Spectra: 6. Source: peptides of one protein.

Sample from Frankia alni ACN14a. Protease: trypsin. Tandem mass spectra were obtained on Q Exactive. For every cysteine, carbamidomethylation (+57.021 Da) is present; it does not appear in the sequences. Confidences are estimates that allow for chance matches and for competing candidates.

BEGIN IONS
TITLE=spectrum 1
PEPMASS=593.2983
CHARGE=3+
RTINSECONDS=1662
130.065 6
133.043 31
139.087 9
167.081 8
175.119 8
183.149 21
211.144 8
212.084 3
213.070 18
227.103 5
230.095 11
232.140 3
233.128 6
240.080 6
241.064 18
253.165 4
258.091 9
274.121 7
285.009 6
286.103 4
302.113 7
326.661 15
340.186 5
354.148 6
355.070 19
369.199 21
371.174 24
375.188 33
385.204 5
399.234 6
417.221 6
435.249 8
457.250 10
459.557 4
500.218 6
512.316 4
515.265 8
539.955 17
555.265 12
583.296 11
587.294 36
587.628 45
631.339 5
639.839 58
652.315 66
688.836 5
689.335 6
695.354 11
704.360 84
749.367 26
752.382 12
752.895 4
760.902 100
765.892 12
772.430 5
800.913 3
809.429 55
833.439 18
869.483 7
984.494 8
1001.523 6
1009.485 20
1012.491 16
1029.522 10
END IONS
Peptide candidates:
- CPIEIRPYPPGEHGR	confident
Labelled peaks: 133.04 a1, 175.12 y1, 183.15 internal PI-CO, 211.14 internal PI, 230.10 a2, 232.14 y2, 240.08 b2-H2O, 258.09 b2, 326.66 y6++, 340.19 internal PIE, 369.20 y3, 371.17 b3, 375.19 y7++, 385.20 b6++, 399.23 internal EIR, 417.22 internal RPY, 500.22 b4, 512.32 internal IEIR, 515.27 b8++, 539.96 y14+++, 555.27 y5, 583.30 y10++, 587.29 precursor-H2O+++, 587.63 precursor-NH3+++, 639.84 y11++, 652.32 y6, 695.35 y12-H2O++, 704.36 y12++, 749.37 y7, 752.38 b6-NH3, 760.90 y13++, 800.91 y14-NH3++, 809.43 y14++, 1001.52 a8, 1009.49 y9, 1012.49 b8-NH3, 1029.52 b8

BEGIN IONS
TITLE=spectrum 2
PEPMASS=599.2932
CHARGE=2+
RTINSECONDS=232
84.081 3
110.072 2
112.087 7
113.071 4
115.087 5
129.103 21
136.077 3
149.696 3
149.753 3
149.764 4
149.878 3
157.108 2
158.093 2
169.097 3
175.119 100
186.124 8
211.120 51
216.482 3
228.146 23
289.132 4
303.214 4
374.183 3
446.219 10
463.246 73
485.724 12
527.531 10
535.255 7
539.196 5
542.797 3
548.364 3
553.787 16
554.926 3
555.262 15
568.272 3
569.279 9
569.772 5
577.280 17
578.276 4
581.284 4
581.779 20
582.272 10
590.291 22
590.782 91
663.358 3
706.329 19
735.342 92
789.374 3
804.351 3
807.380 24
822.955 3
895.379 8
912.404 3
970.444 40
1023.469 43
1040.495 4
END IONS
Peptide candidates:
- ARYTGADCKR	confident
Labelled peaks: 84.08 K-NH3 immonium, 112.09 R-NH3 immonium, 136.08 Y immonium, 157.11 y1-H2O, 158.09 y1-NH3, 175.12 y1, 211.12 b2-NH3, 228.15 b2, 289.13 internal CK, 303.21 y2, 374.18 b3-NH3, 446.22 y3-NH3, 463.25 y3, 485.72 y8++, 555.26 y9-NH3++, 578.28 y4, 590.29 precursor-H2O++, 590.78 precursor-NH3++, 706.33 y6, 735.34 b7, 789.37 y7-H2O, 807.38 y7, 895.38 b8, 970.44 y8, 1023.47 b9

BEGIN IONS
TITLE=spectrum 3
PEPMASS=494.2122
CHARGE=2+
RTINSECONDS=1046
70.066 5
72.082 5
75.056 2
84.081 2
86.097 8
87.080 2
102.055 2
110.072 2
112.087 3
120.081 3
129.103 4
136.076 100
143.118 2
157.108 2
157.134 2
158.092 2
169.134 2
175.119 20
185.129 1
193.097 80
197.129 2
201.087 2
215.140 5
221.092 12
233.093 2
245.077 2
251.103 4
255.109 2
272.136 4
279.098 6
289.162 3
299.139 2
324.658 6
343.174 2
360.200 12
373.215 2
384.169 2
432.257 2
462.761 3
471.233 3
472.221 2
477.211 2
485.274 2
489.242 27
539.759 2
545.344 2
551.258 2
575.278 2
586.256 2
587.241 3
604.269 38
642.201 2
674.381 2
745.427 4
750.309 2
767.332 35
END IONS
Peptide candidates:
- GYYDEANR	confident
Labelled peaks: 102.06 E immonium, 112.09 R-NH3 immonium, 136.08 Y immonium, 157.11 y1-H2O, 158.09 y1-NH3, 175.12 y1, 193.10 a2, 201.09 internal EA, 221.09 b2, 245.08 internal DE, 251.10 internal YD-CO, 272.14 y2-NH3, 279.10 internal YD, 289.16 y2, 343.17 y3-NH3, 360.20 y3, 384.17 y6++, 471.23 y4-H2O, 489.24 y4, 586.26 y5-H2O, 587.24 y5-NH3, 604.27 y5, 750.31 y6-NH3, 767.33 y6

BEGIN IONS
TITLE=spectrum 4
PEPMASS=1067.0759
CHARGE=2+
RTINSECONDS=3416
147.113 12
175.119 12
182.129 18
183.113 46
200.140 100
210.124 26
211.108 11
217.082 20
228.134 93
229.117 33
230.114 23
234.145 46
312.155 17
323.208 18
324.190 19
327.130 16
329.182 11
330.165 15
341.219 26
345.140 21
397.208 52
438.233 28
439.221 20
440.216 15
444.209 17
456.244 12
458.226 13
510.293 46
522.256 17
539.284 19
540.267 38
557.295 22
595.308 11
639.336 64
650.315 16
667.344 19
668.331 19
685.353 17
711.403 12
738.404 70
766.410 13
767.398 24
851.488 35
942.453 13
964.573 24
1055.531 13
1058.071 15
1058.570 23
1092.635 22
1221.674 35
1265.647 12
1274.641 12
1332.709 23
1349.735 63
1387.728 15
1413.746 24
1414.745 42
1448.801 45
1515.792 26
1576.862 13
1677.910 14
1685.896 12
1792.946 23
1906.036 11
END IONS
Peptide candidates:
- QVIDTQVQEQLIVELYSK	confident
Labelled peaks: 147.11 y1, 200.14 a2, 210.12 b2-H2O, 211.11 b2-NH3, 217.08 internal DT, 228.13 b2, 229.12 internal ID, 230.11 internal TQ, 234.15 y2, 312.16 internal IDT-H2O, 323.21 b3-H2O, 324.19 b3-NH3, 327.13 internal DTQ-H2O, 329.18 internal TQV, 330.17 internal IDT, 341.22 b3, 345.14 internal DTQ, 397.21 y3, 438.23 b4-H2O, 439.22 b4-NH3, 444.21 internal DTQV, 456.24 b4, 458.23 internal IDTQ, 510.29 y4, 539.28 b5-H2O, 540.27 b5-NH3, 557.30 b5, 639.34 y5, 667.34 b6-H2O, 668.33 b6-NH3, 685.35 b6, 738.40 y6, 766.41 b7-H2O, 767.40 b7-NH3, 851.49 y7, 964.57 y8, 1058.07 precursor-H2O++, 1058.57 precursor-NH3++, 1092.64 y9, 1221.67 y10, 1265.65 b11-NH3, 1332.71 y11-NH3, 1349.74 y11, 1448.80 y12, 1576.86 y13, 1677.91 y14, 1792.95 y15, 1906.04 y16

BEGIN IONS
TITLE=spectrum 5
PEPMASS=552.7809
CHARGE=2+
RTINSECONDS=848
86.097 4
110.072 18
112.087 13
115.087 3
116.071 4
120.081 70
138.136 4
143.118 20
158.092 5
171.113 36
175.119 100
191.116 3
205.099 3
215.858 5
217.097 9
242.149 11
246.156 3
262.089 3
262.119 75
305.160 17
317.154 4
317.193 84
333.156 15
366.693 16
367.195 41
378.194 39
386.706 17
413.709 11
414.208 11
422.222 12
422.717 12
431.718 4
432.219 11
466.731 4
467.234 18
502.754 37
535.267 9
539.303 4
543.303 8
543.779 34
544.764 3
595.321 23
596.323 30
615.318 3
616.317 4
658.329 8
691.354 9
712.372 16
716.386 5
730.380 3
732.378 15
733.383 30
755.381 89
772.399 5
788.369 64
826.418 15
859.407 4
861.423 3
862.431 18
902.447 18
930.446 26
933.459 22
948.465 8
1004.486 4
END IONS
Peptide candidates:
- GGFAPSRDAAR	confident
Labelled peaks: 112.09 R-NH3 immonium, 120.08 F immonium, 158.09 y1-NH3, 175.12 y1, 205.10 internal GF, 246.16 y2, 262.12 b3, 305.16 a4, 317.19 y3, 333.16 b4, 378.19 y7-NH3++, 386.71 y7++, 413.71 y8-NH3++, 414.21 y4-H2O, 422.22 y8++, 432.22 y4, 543.78 precursor-H2O++, 658.33 y6-NH3, 755.38 y7-NH3, 772.40 y7, 788.37 b8, 826.42 y8-NH3, 859.41 b9, 902.45 a10, 930.45 b10
Another precursor seems to contribute: VAAEHGYTVR/2 at m/z 551.79, with 171.11 b2, 242.15 b3, 595.32 y5, 732.38 y6, 861.42 y7

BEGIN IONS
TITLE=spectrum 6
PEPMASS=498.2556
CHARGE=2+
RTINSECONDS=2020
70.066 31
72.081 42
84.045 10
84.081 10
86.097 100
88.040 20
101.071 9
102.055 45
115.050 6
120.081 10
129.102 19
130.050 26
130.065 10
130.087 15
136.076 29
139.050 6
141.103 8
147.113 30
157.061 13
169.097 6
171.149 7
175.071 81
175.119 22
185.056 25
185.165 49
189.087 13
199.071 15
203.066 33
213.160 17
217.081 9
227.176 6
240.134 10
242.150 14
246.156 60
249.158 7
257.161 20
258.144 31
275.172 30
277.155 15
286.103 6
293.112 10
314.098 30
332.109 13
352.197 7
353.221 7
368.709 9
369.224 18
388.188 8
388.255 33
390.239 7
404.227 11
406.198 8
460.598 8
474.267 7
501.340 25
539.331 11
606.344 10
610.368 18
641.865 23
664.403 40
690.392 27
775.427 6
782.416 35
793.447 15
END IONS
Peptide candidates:
- DSEYLLQK	confident
Labelled peaks: 84.05 E-H2O immonium, 84.08 K-NH3 immonium, 86.10 L/I immonium, 88.04 a1, 101.07 Q immonium, 102.06 E immonium, 129.10 y1-H2O, 130.09 y1-NH3, 136.08 Y immonium, 147.11 y1, 175.07 a2, 185.06 b2-H2O, 189.09 internal SE-CO, 199.07 internal SE-H2O, 203.07 b2, 217.08 internal SE, 227.18 internal LL, 242.15 internal LQ, 249.16 internal YL-CO, 257.16 y2-H2O, 258.14 y2-NH3, 275.17 y2, 277.16 internal YL, 293.11 internal EY, 314.10 b3-H2O, 332.11 b3, 388.19 internal EYL-H2O, 388.26 y3, 390.24 internal YLL, 406.20 internal EYL, 501.34 y4, 664.40 y5, 793.45 y6

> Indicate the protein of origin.
Small ribosomal subunit protein uS4 (rpsD, Q0RRP4).

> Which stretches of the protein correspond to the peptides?
ARYTGADCKR (2-11), CPIEIRPYPPGEHGR (31-45), DSEYLLQK (50-57), GYYDEANR (76-83), GGFAPSRDAAR (107-117), QVIDTQVQEQLIVELYSK (192-209).

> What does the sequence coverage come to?
They cover 70 of 209 residues (33%).